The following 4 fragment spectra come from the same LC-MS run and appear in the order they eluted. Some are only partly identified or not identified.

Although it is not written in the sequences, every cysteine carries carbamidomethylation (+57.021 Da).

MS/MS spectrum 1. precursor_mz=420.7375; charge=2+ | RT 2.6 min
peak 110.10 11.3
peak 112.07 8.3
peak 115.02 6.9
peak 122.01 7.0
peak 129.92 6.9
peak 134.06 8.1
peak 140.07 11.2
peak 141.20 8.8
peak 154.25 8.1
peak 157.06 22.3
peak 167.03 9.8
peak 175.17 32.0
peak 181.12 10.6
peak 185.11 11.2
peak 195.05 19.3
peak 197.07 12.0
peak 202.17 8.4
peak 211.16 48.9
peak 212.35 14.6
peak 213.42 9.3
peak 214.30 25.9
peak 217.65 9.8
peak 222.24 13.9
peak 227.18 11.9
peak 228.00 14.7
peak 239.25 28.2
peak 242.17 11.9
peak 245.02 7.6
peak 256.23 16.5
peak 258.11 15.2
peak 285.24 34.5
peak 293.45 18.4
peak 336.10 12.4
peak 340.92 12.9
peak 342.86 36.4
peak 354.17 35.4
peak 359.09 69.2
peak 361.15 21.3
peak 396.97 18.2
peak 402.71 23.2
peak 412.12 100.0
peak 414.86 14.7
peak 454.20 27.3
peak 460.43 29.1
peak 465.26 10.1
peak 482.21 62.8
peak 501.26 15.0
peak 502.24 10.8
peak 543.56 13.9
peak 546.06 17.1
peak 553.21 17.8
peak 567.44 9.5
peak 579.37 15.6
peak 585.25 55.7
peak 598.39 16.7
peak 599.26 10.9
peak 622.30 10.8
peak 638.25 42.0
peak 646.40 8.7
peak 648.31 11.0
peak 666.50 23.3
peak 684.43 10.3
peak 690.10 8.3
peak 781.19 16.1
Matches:
1) RVPEPSR (prob. 90%)
Calculated monoisotopic mass: 839.4613 Da | Intensity explained: 38% | Backbone bonds with an ion: 5 of 6 | Stretches of unproven order: P3-E4
Peak annotations:
175.17	y1 +R
359.09	y3 +PS
585.25	y5 +PE
684.43	y6 +V
342.86	y6++
256.23	b2 +RV
482.21	b4 +PE
579.37	b5 +P
157.06	y1-H2O
239.25	b2-NH3
336.10	b3-NH3
465.26	b4-NH3
648.31	b6-H2O
412.12	parent-H2O++

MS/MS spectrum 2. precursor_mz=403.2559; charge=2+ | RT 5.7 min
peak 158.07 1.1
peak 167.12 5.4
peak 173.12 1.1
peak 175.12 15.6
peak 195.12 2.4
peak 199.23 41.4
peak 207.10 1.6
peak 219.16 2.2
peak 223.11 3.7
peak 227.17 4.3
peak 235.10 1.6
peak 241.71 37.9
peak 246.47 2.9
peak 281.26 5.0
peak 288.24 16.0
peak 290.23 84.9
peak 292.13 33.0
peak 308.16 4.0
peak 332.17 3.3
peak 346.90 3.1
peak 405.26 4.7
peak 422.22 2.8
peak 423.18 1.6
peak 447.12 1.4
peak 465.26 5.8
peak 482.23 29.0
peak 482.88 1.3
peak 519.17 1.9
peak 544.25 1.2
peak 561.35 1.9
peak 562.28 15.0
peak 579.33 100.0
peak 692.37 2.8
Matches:
1) ILGHPLR (prob. 55%)
2) something else (prob. 45%)
Peak annotations:
175.12	y1 +R
288.24	y2 +L
579.33	y5 +GHP
290.23	y5++
692.37	y6 +L
346.90	y6++
227.17	b2 +IL
562.28	y5-NH3
199.23	a2

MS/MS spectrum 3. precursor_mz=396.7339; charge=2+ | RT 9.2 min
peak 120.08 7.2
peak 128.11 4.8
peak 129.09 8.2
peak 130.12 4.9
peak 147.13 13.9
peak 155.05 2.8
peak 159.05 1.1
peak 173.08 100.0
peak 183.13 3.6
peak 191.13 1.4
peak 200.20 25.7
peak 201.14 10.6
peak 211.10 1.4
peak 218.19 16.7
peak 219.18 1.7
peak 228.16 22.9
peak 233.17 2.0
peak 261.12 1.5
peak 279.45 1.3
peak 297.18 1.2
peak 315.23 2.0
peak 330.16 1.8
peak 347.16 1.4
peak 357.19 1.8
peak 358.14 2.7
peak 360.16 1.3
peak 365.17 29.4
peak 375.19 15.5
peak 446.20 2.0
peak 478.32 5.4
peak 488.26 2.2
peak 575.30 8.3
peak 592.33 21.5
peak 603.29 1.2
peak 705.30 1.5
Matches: none found

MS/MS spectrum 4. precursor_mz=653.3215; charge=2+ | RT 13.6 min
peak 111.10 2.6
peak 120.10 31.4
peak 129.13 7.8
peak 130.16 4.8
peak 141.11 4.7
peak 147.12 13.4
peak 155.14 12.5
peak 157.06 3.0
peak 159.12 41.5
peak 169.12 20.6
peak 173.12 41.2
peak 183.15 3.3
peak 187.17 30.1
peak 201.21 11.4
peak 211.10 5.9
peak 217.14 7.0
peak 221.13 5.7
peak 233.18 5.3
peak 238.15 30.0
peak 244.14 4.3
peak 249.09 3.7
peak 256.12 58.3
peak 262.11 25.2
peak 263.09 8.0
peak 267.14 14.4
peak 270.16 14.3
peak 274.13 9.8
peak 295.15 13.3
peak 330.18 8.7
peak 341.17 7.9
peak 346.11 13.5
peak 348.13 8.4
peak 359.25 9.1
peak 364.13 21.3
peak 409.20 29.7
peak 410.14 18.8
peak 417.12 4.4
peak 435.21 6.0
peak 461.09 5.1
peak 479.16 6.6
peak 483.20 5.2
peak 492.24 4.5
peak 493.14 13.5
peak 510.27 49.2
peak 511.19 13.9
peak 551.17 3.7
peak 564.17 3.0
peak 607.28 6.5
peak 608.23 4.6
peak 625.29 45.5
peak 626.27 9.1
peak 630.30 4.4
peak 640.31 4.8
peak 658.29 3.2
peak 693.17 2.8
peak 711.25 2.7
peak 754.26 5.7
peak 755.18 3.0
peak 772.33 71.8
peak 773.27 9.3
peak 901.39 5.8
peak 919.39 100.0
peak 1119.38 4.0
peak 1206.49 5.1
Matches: none found

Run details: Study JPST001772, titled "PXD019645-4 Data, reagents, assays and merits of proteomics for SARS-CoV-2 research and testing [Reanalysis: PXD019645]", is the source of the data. Enzymatic digestion was performed using trypsin. Acquisition was done on Orbitrap Fusion Lumos. Expect fragment mass errors of up to 0.5 m/z.